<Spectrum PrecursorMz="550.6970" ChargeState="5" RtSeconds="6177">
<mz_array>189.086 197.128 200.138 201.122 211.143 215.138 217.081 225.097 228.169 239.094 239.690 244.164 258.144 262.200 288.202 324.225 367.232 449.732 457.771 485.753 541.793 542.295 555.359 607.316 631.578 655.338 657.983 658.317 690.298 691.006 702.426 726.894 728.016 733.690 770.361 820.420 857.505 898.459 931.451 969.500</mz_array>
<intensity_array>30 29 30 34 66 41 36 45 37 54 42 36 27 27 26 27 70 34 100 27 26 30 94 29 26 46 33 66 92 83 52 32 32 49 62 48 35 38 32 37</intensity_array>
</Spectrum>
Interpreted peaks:
211.143,b2-NH3
228.169,b2
324.225,int PLL
449.732,y7²⁺
541.793,y9²⁺
542.295,y9²⁺ isotope
607.316,y10²⁺
655.338,y5
657.983,y16³⁺
658.317,y16³⁺ isotope
691.006,y17³⁺
733.690,y18³⁺
770.361,y6
898.459,y7
969.500,y8
Peptide call: VKPLLQVSRQEEEMLAKDEELHK - 90%
Modifications: none
Explained intensity: 38%
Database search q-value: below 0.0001
Residues the ladder does not order: V1-K2, P3-L5, S8-E13, E19-K23

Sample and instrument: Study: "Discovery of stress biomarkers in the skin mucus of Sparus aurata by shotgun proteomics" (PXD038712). Organism: Sparus aurata. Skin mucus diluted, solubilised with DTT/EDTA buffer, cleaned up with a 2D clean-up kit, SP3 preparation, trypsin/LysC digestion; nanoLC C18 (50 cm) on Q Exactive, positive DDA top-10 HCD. Experimental condition: material: skin mucus; treatment: hypoxia. The proteins had been digested by trypsin. Measurements were performed with Q Exactive as the instrument.